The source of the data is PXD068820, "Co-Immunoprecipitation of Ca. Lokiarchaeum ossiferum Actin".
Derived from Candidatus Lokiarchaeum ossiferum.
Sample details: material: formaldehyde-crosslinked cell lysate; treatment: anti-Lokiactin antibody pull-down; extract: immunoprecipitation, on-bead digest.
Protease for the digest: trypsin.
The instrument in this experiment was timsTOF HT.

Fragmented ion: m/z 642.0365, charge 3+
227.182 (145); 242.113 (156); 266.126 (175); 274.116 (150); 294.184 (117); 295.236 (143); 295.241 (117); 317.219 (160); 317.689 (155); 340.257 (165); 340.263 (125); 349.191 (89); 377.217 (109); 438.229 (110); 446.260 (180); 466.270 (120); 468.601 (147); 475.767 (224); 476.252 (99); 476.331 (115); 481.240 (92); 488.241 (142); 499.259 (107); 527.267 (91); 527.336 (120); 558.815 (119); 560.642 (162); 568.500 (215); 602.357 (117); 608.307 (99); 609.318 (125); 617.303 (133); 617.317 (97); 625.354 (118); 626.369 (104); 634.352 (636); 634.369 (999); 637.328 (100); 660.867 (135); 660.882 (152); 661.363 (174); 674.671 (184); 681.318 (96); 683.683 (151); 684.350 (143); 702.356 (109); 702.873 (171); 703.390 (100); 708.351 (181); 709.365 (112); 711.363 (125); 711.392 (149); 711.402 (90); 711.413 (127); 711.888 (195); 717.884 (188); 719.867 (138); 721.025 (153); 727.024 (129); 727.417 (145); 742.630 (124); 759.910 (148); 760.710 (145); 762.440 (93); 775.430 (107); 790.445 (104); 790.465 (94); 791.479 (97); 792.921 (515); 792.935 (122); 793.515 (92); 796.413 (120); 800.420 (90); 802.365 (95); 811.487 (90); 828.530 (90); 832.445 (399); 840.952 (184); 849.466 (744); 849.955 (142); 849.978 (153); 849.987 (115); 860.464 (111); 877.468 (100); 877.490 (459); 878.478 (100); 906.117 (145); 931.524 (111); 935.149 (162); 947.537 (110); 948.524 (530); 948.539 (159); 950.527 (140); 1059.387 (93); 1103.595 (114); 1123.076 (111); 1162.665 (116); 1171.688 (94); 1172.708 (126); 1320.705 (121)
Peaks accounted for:
y(2) +FK	294.184
y(5) +PSR	634.369
y(5)^2+	317.689
y(7) +GV	790.465
y(8) +S	877.490
y(9) +A	948.524
y(11) +TL	1162.665
y(12)^2+ +S	625.354
y(13) +A	1320.705
y(13)^2+	660.867
y(14)^2+ +T	711.392
y(15)^2+ +Y	792.921
y(16)^2+ +I	849.466
b(3) +LLI	340.257
b(7)	762.440
y(8)-NH3	860.464
y(14)-NH3^2+	702.873
y(16)-NH3^2+	840.952
y(13)^2+ isotope	661.363
y(14)^2+ isotope	711.888
Proposed sequence: LLIYTASTLASGVPSRFK [favoured, 75%] or another sequence or form [outside chance, 25%]